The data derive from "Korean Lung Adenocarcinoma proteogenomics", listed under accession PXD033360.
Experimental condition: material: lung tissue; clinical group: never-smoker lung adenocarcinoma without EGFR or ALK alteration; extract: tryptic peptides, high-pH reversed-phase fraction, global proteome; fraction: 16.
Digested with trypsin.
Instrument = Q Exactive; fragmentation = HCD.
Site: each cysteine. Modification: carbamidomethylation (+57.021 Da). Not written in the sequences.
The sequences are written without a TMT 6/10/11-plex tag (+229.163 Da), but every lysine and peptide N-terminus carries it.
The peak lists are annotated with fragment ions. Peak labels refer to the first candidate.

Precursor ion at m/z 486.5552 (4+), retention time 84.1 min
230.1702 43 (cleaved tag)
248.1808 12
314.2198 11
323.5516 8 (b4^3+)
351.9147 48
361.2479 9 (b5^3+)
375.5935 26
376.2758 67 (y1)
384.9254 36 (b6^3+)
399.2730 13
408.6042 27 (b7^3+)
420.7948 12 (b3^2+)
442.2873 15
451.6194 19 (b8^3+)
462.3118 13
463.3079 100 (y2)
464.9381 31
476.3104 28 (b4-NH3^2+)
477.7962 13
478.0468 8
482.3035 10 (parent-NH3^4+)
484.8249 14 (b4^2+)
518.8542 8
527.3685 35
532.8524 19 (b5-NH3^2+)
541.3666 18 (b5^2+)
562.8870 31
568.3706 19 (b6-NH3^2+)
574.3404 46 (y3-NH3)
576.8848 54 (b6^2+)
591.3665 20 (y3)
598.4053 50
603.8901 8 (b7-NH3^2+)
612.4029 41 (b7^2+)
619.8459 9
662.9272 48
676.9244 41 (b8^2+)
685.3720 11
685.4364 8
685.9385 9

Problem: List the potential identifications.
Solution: KRPQIAAEQSK
ID confidence: almost certain